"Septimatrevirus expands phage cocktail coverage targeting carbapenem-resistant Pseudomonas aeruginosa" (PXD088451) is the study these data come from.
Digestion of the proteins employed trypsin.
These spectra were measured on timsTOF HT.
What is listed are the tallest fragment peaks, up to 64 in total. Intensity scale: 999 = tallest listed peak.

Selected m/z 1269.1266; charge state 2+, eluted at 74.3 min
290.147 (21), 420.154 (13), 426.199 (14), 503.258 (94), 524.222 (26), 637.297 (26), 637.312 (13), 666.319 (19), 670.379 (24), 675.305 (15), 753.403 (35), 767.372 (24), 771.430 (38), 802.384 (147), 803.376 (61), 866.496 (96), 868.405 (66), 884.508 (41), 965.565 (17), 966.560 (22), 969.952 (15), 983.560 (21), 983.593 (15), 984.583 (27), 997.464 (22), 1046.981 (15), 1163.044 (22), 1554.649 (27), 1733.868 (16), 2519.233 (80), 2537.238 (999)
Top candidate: VLSLDAATIVGEQQDETTYNVDR
P(correct): 99%
PTMs: none
Chemical formula: C107H173N29O42
Calculated monoisotopic mass: 2536.2293 Da
Precursor error: +3.7 ppm
Cleavages seen: 12 of 22
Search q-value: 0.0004
Order not fixed by the main ion series: V1-L2, S3-A6, G11-D15, N20-V21, D22-R23
Labelled peaks:
290.147 21 y2
420.154 13 unknown
426.199 14 unknown
503.258 94 y4
524.222 26 unknown
637.297 26 unknown
637.312 13 unknown
666.319 19 y5
670.379 24 b7
675.305 15 unknown
753.403 35 b8-H2O
767.372 24 y6
771.430 38 b8
802.384 147 unknown
803.376 61 unknown
866.496 96 b9-H2O
868.405 66 y7
884.508 41 b9
965.565 17 b10-H2O
966.560 22 unknown
969.952 15 y17++
983.560 21 unknown
983.593 15 b10
984.583 27 unknown
997.464 22 y8
1046.981 15 unknown
1163.044 22 y21++
1554.649 27 y13
1733.868 16 unknown
2519.233 80 unknown
2537.238 999 parent